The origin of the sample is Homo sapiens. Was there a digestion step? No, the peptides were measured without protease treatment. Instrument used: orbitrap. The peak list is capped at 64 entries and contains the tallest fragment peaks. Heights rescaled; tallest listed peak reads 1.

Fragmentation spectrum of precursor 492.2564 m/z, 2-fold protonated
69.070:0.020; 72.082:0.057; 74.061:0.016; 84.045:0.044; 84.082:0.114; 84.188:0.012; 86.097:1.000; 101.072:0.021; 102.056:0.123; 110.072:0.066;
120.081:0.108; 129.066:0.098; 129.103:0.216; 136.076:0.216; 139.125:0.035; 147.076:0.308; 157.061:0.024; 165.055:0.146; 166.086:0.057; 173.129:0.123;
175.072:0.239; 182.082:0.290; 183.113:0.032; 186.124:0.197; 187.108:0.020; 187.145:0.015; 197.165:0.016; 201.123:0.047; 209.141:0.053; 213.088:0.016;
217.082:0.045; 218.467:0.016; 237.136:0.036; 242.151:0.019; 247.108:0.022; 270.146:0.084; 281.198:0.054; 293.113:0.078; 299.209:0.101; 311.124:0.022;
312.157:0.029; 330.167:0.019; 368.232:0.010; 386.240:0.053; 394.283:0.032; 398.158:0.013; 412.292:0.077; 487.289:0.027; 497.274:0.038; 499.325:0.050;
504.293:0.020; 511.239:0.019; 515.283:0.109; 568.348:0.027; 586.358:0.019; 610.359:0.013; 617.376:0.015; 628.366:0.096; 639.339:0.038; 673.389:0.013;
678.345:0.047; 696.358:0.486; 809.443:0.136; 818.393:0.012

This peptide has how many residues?
Peptide length = 9 residues.

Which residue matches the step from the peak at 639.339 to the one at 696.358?
Difference 57.019, in line with glycine (G) (residue mass 57.021).

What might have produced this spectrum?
{"SSIGKLSEY": "99%"}

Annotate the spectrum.
84.045 → immonium E-18
84.082 → immonium K-17
86.097 → immonium L/I
102.056 → immonium E
136.076 → immonium Y
147.076 → a2
157.061 → b2-18
173.129 → SI-28 internal
175.072 → b2
182.082 → y1
183.113 → SI-18 internal
186.124 → GK internal
201.123 → SI internal
217.082 → SE internal
270.146 → b3-18
293.113 → y2-18
299.209 → IGK internal
311.124 → y2
312.157 → LSE-18 internal
330.167 → LSE internal
386.240 → SIGK internal
398.158 → y3
412.292 → IGKL internal
511.239 → y4
568.348 → b6-18
586.358 → b6
639.339 → y5
673.389 → b7
678.345 → y6-18
696.358 → y6
809.443 → y7

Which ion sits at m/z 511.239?
m/z 511.239 is identified as y4, representing the last 4 residues (LSEY), charge 1+.

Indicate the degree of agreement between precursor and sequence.
Error in ppm: +1.1 (calculated m/z 492.2558).

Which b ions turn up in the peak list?
b2, b6 and b7.